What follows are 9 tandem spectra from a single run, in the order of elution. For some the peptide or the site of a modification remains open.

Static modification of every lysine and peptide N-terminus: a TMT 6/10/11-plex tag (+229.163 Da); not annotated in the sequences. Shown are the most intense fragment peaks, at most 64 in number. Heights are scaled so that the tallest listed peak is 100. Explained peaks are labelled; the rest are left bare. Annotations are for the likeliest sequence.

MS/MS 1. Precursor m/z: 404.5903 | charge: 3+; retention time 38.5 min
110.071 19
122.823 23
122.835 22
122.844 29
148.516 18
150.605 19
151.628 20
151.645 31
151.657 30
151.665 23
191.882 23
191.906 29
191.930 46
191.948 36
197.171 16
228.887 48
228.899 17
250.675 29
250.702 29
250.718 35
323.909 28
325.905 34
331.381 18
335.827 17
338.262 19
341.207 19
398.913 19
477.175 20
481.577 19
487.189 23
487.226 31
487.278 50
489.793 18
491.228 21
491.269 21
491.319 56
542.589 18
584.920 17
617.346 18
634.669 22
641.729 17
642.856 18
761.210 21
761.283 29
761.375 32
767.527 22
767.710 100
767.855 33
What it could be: not identified

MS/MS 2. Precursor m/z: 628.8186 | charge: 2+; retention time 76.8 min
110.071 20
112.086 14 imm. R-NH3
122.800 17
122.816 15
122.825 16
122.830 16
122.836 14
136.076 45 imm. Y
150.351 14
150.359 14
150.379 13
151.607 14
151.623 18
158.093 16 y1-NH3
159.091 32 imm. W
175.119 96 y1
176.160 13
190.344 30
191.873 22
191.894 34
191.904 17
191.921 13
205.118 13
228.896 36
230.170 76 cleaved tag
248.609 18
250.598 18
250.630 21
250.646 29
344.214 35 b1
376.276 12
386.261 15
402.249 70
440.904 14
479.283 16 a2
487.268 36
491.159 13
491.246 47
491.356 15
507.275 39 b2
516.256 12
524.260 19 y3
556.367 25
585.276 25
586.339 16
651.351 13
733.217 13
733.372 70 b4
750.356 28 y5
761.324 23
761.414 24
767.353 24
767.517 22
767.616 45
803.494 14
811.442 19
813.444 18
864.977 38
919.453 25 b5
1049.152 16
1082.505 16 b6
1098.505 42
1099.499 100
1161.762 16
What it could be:
1. NYPEWYR, probability 35%

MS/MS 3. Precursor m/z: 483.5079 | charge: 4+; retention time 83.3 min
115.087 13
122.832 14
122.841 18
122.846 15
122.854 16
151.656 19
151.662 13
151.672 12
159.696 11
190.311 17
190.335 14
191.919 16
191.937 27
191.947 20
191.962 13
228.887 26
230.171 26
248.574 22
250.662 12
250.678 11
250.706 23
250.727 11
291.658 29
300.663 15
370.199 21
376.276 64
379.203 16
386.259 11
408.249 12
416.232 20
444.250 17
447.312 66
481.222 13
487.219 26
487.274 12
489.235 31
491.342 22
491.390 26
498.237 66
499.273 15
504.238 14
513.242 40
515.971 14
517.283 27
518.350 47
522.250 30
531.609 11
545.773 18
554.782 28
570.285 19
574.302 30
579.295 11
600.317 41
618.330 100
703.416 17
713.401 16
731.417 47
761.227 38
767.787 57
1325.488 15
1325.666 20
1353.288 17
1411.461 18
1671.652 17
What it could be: no confident match

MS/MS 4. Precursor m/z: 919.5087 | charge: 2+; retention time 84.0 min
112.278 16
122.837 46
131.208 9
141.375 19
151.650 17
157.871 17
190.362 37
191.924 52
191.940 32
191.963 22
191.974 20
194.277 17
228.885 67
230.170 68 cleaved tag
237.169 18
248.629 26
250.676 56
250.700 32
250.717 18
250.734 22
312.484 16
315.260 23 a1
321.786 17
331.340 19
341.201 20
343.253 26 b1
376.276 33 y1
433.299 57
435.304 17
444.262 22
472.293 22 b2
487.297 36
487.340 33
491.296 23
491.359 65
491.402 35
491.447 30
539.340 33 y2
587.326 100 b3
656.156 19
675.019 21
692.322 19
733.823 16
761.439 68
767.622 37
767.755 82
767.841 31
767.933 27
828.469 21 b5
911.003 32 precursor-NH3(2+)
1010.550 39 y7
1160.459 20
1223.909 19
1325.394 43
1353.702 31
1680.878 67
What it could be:
1. IEDQLGAQSQYK, probability 80%

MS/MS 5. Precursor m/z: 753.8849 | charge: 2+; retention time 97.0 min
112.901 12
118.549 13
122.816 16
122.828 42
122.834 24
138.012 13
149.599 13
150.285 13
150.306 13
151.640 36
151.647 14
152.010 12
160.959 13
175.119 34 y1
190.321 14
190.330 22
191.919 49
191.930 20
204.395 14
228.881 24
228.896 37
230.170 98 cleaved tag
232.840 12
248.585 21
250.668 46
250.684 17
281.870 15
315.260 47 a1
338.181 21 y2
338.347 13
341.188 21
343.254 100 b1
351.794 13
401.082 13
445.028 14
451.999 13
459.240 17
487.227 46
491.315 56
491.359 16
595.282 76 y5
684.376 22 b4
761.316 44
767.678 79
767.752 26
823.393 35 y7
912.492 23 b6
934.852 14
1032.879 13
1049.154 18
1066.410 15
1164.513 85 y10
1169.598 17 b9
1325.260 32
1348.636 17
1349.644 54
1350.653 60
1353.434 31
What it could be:
1. LPEDLDAGEYR, probability 70%

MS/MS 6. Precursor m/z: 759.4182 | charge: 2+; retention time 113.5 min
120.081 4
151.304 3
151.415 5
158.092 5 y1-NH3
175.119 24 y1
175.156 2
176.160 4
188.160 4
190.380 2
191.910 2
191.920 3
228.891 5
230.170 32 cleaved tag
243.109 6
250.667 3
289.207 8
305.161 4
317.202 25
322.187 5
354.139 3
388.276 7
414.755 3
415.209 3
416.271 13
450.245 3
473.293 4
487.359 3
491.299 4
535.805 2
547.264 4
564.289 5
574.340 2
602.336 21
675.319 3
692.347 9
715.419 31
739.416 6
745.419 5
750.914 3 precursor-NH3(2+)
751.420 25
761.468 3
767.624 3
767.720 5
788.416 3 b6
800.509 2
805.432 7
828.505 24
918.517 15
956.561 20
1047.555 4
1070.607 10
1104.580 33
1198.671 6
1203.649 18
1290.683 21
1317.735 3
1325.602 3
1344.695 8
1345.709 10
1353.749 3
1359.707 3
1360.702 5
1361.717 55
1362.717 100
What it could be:
1. LGAEMGLLSGGQR, probability 50%

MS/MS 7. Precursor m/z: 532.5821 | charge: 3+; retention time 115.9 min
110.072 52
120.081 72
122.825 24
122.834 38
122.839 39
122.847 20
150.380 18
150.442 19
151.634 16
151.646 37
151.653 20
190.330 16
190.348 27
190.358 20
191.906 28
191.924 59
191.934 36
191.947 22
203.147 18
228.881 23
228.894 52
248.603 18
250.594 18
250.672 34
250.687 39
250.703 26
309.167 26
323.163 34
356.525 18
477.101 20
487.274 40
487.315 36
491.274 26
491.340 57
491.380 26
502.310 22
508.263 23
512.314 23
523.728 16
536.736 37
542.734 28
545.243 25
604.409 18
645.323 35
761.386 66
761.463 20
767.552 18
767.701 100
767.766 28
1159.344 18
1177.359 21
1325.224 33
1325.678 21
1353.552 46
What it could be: unknown

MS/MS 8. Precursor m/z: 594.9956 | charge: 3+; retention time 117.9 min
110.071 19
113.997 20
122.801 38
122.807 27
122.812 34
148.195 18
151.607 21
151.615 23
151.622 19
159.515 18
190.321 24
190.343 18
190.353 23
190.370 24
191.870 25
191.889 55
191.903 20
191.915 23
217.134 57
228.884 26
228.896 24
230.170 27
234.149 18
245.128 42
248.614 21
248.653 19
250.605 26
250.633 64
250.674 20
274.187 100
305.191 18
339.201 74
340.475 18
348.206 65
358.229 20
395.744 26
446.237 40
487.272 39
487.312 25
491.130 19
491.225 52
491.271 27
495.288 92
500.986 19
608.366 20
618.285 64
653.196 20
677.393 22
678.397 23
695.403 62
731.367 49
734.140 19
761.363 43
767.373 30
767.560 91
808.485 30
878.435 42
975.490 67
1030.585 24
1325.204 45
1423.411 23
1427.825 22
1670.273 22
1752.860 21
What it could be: unknown

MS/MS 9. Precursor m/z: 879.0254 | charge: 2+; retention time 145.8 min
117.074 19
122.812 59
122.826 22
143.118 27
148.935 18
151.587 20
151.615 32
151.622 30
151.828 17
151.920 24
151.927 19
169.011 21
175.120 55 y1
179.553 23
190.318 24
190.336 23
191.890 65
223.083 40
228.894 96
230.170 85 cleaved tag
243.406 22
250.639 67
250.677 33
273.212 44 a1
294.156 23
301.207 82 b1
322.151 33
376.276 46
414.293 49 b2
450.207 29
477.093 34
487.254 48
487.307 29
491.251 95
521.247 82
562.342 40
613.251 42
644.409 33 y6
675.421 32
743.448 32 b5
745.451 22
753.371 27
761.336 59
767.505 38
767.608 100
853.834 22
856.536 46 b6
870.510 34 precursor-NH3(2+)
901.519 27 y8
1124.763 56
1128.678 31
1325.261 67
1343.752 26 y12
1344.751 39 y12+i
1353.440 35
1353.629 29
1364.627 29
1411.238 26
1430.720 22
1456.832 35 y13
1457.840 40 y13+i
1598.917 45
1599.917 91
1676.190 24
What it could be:
1. ALSELIQEGVLVTR, probability 75%

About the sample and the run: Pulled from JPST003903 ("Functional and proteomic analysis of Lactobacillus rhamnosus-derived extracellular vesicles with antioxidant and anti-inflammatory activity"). The biological material was derived from Lacticaseibacillus rhamnosus. The sample: strain: BS-Pro-8 (KCTC 15876BP); material: bacterial vesicles (extracellular vesicles and cell-derived vesicles, pooled); method: TMT 6-plex, nano-LC C18, Orbitrap Exploris 480; tmt channels: extracellular vesicles and cell-derived vesicles. Enzyme: trypsin. Fragmentation mode: HCD.